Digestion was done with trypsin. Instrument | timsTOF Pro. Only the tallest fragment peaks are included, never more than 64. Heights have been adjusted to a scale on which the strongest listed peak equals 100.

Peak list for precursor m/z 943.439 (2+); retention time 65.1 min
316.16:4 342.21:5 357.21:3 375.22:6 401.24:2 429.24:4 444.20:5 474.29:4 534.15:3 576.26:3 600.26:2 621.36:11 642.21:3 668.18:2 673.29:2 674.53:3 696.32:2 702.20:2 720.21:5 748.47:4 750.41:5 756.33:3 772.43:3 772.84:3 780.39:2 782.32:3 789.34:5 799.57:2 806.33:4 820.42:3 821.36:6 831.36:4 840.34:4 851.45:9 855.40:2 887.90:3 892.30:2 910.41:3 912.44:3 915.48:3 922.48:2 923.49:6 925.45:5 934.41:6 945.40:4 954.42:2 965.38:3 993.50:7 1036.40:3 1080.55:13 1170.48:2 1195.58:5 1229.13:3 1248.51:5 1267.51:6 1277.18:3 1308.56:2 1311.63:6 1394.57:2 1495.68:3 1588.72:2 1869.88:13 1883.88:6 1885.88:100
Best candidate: LLDSM[+15.9949]DDSAATEFVIDK
Probability: 99%
Mods: oxidation on M5; Theoretical neutral mass: 1884.8663 Da; Bonds covered: 11 of 16; Observed mass: 1884.863 Da; Residues whose order the peaks leave open: L1-D3, S8-A9, I15-K17
Assigned peaks: 342.21 [b3+], 357.21 [y3-H2O+], 375.22 [y3+], 401.24 [a4+], 429.24 [b4+], 474.29 [y4+], 576.26 [b5+], 621.36 [y5+], 673.29 [b6-H2O+], 750.41 [y6+], 772.84 [y14++], 806.33 [b7+], 821.36 [y15-H2O++], 851.45 [y7+], 922.48 [y8+], 1080.55 [y10+], 1195.58 [y11+], 1394.57 [b13-H2O+]